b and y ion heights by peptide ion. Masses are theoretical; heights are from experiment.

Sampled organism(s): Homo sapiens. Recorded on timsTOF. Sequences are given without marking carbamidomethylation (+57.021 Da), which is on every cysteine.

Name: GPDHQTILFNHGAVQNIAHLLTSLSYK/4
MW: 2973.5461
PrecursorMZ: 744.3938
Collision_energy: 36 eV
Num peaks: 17
407.167 38 b4
535.226 48 b5
566.822 77 y10²⁺
659.320 69 b12²⁺
694.839 48 b13²⁺
698.372 42 y6
744.373 31 b14²⁺
749.358 29 b7
793.949 82 y14²⁺
808.402 68 b15²⁺
811.456 66 y7
829.467 41 y15²⁺
862.442 45 b8
865.424 14 b16²⁺
924.540 18 y8
1057.063 100 y19²⁺
1061.599 25 y9

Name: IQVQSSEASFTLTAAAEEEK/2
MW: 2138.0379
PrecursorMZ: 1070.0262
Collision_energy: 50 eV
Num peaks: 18
242.150 96 b2
276.155 72 y2
405.198 45 y3
534.241 100 y4
556.309 59 b5
605.278 38 y5
676.315 71 y6
747.352 41 y7
772.384 95 b7
843.421 76 b8
848.400 45 y8
930.453 56 b9
961.484 55 y9
1062.531 56 y10
1077.521 20 b10
1209.600 57 y11
1367.669 35 y13
1583.744 21 y15

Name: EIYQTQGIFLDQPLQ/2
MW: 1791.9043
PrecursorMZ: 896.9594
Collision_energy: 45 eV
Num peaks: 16
260.160 66 y2
357.213 85 y3
406.197 76 b3
534.256 48 b4
600.299 100 y5
635.304 10 b5
713.383 36 y6
763.362 58 b6
820.384 19 b7
860.451 32 y7
933.468 54 b8
1030.557 53 y9
1080.536 63 b9
1193.620 32 b10
1308.647 41 b11
1436.706 29 b12

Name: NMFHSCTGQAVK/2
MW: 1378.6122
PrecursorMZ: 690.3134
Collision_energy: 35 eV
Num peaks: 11
502.298 45 y5
530.218 36 b4
603.346 68 y6
763.377 100 y7
777.281 61 b6
850.409 84 y8
935.350 52 b8
987.468 20 y9
1134.446 81 b10
1134.536 50 y10
1233.514 62 b11

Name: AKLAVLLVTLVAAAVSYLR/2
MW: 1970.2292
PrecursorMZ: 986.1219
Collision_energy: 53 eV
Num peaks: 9
384.261 65 b4
538.298 24 y4
637.367 100 y5
779.441 61 y7
850.478 60 y8
949.547 29 y9
1062.631 38 y10
1262.747 37 y12
1375.831 45 y13

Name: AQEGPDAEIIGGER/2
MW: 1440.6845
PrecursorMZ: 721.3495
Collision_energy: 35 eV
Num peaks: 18
304.162 36 y2
329.146 34 b3
361.183 65 y3
386.167 59 b4
418.204 100 y4
531.289 23 y5
598.247 45 b6
644.373 60 y6
669.284 49 b7
773.415 99 y7
798.326 6 b8
844.452 54 y8
911.411 29 b9
959.479 47 y9
1024.495 38 b10
1056.532 48 y10
1113.553 36 y11
1242.596 29 y12

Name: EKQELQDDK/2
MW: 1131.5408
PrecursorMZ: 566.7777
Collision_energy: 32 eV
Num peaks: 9
262.140 82 y2
386.203 54 b3
505.225 37 y4
618.309 60 y5
628.330 57 b5
747.352 70 y6
871.416 35 b7
875.411 100 y7
986.443 47 b8

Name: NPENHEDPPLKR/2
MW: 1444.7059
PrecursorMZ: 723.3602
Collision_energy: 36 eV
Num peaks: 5
303.214 57 y2
610.404 100 y5
725.430 47 y6
836.317 36 b7
1143.506 34 b10

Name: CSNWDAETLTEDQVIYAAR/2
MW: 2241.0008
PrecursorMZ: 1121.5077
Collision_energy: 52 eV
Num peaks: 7
362.113 100 b3
480.257 85 y4
692.409 20 y6
734.256 24 b6
863.299 9 b7
964.346 35 b8
1064.537 62 y9

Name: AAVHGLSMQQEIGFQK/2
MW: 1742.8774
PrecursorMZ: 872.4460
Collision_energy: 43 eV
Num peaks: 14
275.171 51 y2
422.240 20 y3
436.230 42 b5
479.261 100 y4
549.314 45 b6
592.345 7 y5
721.388 50 y6
895.445 40 b9
977.505 29 y8
1023.504 38 b10
1108.546 27 y9
1152.547 42 b11
1195.578 29 y10
1365.683 42 y12

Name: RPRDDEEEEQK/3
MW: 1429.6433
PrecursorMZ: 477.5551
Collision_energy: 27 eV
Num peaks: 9
449.704 17 b7²⁺
514.226 100 b8²⁺
533.257 7 y4
578.747 43 b9²⁺
637.778 44 y10²⁺
642.776 55 b10²⁺
791.342 39 y6
898.401 33 b7
906.369 51 y7

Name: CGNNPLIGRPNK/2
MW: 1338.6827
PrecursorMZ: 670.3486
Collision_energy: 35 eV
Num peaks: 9
332.102 36 b3
446.145 65 b4
571.331 100 y5
656.282 37 b6
684.415 67 y6
769.366 7 b7
797.499 29 y7
894.552 34 y8
1008.595 45 y9

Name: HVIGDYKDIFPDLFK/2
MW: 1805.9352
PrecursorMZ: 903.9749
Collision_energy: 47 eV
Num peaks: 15
237.135 92 b2
294.181 99 y2
350.219 89 b3
407.265 62 y3
522.267 68 b5
522.292 30 y4
619.345 88 y5
685.330 53 b6
766.413 100 y6
879.497 91 y7
928.452 32 b8
1041.536 83 b9
1122.619 45 y9
1188.605 36 b10
1400.710 63 y11

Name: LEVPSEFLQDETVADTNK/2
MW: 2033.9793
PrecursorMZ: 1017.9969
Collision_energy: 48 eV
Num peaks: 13
243.134 50 b2
342.202 35 b3
439.255 55 b4
548.267 89 y5
647.336 89 y6
748.384 52 y7
802.398 35 b7
877.426 100 y8
915.482 58 b8
992.453 93 y9
1120.512 79 y10
1233.596 80 y11
1693.792 61 y15